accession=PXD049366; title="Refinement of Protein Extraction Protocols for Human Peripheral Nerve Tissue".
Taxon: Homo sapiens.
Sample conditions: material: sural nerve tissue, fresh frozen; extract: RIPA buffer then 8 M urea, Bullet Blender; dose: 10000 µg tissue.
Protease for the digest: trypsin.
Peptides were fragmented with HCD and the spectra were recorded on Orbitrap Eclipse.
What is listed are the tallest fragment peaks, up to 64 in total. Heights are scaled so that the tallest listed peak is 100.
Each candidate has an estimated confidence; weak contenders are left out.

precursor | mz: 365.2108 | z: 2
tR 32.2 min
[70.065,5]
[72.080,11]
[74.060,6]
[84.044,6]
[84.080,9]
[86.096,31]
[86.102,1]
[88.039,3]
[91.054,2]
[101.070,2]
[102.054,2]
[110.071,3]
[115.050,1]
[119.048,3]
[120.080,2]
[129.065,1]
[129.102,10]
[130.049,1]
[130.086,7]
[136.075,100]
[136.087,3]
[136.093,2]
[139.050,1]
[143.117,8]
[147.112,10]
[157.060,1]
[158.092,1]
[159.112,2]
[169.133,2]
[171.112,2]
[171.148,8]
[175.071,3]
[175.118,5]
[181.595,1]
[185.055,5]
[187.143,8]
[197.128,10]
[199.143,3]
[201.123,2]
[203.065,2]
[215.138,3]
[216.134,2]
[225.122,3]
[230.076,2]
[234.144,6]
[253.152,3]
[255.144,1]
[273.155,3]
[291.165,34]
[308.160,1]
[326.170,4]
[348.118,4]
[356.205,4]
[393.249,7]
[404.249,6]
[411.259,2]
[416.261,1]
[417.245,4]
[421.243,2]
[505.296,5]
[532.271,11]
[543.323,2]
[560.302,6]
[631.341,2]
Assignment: not identified
Precursor neutral mass: 728.407 Da